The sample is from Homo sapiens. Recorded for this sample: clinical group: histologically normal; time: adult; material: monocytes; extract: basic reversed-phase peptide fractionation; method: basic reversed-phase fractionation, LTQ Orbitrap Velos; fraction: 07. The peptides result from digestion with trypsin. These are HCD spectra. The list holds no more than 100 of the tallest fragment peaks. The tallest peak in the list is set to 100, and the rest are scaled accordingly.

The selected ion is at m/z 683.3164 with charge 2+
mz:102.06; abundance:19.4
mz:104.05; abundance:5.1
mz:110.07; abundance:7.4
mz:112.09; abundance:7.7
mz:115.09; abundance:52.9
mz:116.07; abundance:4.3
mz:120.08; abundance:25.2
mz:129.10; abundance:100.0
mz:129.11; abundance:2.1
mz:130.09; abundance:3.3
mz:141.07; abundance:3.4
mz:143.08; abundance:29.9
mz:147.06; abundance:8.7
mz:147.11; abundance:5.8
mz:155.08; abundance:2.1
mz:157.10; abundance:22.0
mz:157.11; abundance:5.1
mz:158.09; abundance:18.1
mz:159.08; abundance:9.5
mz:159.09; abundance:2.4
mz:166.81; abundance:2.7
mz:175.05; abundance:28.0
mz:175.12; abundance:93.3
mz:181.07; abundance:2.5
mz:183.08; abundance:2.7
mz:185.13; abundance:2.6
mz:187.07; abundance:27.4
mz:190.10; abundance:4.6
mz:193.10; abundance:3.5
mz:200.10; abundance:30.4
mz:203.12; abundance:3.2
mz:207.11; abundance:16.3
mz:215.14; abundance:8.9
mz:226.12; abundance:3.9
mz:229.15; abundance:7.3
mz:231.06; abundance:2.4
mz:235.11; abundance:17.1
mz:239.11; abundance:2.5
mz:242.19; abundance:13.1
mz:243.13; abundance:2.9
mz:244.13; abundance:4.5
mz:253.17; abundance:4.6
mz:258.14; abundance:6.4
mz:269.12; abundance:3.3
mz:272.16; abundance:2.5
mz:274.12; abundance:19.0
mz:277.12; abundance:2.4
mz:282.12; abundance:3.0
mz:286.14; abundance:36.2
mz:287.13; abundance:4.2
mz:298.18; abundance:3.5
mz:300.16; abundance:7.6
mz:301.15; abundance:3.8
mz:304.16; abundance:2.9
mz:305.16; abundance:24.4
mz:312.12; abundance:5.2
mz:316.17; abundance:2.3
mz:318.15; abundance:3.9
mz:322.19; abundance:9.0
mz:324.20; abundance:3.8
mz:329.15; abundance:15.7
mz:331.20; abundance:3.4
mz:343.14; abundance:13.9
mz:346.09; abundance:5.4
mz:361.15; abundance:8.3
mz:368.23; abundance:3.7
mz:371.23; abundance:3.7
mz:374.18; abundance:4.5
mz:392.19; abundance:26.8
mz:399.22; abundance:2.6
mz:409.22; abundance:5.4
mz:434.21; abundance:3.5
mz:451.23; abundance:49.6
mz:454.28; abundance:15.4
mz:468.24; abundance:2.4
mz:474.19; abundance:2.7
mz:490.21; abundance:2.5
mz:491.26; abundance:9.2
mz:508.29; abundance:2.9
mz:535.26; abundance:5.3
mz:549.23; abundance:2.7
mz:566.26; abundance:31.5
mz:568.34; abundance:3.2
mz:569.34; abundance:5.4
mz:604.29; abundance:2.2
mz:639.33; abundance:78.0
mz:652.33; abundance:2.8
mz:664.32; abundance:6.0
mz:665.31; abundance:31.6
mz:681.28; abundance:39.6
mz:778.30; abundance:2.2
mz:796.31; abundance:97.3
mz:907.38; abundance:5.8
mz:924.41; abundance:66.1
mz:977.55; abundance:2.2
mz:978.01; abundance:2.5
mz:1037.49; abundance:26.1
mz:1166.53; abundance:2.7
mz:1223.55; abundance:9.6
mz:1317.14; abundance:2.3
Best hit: (carb)-VGELKDDDFER [very strong]
Modified residues: carbamylation on the N-terminus
Monoisotopic mass: 1364.6208 Da
Intensity explained: 54%
Precursor neutral mass: 1364.618 Da
Ion assignments:
- 102.06: imm(E)
- 112.09: imm(R-17)
- 115.09: a1
- 120.08: imm(F)
- 129.11: imm(R)
- 143.08: b1
- 157.11: y1-18
- 158.09: y1-17
- 159.08: internal-GE-28
- 175.12: y1
- 187.07: internal-GE
- 200.10: b2
- 215.14: internal-EL-28
- 231.06: internal-DD
- 242.19: internal-LK
- 243.13: internal-EL
- 244.13: internal-KD
- 277.12: internal-FE
- 287.13: y2-17
- 300.16: internal-GEL
- 301.15: a3
- 304.16: y2
- 329.15: b3
- 346.09: internal-DDD
- 371.23: internal-ELK
- 434.21: y3-17
- 451.23: y3
- 549.23: y4-17
- 566.26: y4
- 681.28: y5
- 778.30: y6-18
- 796.31: y6
- 907.38: y7-17
- 924.41: y7
- 1037.49: y8
- 1166.53: y9
- 1223.55: y10